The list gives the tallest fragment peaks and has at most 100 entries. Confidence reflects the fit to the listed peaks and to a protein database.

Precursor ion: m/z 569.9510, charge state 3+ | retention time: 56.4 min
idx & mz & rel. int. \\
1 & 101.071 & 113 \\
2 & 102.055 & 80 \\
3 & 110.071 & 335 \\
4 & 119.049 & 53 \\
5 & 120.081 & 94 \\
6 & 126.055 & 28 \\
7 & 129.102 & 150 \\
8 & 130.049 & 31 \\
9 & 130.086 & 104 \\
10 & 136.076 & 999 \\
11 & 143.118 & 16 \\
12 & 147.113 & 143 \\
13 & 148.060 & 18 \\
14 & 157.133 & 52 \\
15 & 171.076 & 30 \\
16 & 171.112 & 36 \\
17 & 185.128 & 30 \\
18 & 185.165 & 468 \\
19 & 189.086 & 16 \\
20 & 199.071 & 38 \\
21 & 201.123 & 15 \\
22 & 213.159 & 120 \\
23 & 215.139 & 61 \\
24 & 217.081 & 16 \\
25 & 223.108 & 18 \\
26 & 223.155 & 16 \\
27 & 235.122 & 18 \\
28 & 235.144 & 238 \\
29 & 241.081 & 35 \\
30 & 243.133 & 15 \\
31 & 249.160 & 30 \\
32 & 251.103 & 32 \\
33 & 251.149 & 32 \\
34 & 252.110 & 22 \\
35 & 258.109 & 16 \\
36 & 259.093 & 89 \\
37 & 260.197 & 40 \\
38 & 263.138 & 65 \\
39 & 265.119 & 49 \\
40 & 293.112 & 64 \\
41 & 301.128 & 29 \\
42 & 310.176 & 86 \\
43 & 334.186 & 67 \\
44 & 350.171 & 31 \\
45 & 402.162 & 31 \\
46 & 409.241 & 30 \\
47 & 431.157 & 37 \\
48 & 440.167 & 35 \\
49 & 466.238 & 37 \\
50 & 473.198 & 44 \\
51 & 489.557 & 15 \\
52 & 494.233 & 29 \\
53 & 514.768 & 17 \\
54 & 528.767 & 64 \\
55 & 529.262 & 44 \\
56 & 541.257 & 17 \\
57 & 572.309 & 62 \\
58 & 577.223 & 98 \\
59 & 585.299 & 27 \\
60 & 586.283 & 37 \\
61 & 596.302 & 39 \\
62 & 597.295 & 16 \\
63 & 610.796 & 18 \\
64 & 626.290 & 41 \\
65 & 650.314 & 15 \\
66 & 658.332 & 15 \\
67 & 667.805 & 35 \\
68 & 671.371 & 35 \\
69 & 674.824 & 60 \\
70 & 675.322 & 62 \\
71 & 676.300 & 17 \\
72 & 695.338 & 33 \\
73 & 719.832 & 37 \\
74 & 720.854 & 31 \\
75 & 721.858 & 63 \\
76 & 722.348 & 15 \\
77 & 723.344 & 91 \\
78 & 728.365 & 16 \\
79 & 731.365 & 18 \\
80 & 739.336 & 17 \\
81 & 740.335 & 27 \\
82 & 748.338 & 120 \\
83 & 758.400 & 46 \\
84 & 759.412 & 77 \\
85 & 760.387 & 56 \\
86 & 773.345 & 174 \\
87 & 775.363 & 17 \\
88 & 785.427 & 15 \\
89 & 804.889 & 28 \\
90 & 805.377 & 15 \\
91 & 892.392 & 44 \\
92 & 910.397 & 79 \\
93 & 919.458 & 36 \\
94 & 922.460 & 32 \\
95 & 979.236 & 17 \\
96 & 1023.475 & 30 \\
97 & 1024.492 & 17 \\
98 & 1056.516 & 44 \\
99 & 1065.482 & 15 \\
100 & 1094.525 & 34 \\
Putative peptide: VLGSQEALHPVHYEE - 0.99
Theoretical neutral mass: 1706.8264 Da
Error: +2.8 ppm
Matched intensity: 56%
Protein's organism: Homo sapiens
Precursor neutral mass: 1706.831 Da
Order not shown by the fragments: S4-E6, Y13-E14
Annotated peaks: 101.07 is imm Q, 102.06 is imm E, 110.07 is imm H, 130.05 is y1-H2O, 136.08 is imm Y, 143.12 is int LG-CO, 148.06 is y1, 157.13 is int AL-CO, 171.11 is int LG, 185.13 is int AL, 185.17 is a2, 213.16 is b2, 223.16 is int LH-CO, 251.15 is int LH, 258.11 is int QE, 259.09 is y2-H2O, 265.12 is int YE-CO, 293.11 is int YE, 301.13 is int HY, 334.19 is int HPV, 402.16 is int GSQE, 440.17 is y3, 577.22 is y4, 596.30 is b6-H2O, 597.30 is b6-NH3, 626.29 is int PVHYE, 667.81 is y11-NH3 2+, 676.30 is y5, 719.83 is y12 2+, 739.34 is y13-H2O 2+, 748.34 is y13 2+, 773.35 is y6, 804.89 is y14 2+, 892.39 is y7-H2O, 910.40 is y7, 1023.48 is y8, 1094.53 is y9

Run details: The sample was taken from Homo sapiens. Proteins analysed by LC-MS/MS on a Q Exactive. Sample details: method: Q Exactive, LC-MS/MS. Precursors were fragmented using HCD.